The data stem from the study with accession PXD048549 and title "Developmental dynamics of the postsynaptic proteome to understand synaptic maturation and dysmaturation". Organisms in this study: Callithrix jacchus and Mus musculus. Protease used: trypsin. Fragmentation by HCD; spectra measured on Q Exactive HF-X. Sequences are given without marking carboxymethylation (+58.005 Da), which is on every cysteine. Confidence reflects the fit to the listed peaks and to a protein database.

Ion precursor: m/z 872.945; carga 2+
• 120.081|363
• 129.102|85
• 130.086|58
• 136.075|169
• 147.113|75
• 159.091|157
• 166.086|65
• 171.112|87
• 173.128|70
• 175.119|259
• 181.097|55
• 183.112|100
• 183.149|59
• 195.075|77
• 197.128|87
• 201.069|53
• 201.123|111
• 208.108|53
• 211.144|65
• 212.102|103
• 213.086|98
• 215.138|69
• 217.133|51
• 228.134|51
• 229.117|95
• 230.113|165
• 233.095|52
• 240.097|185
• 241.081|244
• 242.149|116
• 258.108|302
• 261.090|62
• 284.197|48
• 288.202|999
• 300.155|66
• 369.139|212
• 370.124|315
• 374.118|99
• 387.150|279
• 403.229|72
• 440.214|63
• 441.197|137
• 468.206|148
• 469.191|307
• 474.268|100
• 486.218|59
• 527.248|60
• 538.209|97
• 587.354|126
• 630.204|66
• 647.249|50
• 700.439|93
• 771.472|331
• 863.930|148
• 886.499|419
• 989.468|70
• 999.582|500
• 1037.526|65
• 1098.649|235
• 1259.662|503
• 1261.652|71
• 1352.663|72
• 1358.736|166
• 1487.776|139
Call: QEEVCVIDALLADIR
Confidence in the match: 99%
PTMs: only the fixed ones | Calculated monoisotopic mass: 1743.8713 Da | Intensity explained: 69% | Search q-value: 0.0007
Peak annotations: 175.119 y1+, 288.202 y2+, 403.229 y3+, 474.268 y4+, 587.354 y5+, 700.439 y6+, 771.472 y7+, 886.499 y8+, 999.582 y9+, 1098.649 y10+, 1259.662 y11+, 1358.736 y12+, 1487.776 y13+, 258.108 b2+, 387.150 b3+, 486.218 b4+, 240.097 b2-H2O+, 241.081 b2-NH3+, 369.139 b3-H2O+, 370.124 b3-NH3+, 468.206 b4-H2O+, 469.191 b4-NH3+, 630.204 b5-NH3+, 230.113 a2+, 863.930 precursor-H2O++, 201.123 EV-CO internal, 229.117 EV internal, 233.095 VC-CO internal, 261.090 VC internal, 300.155 IDA internal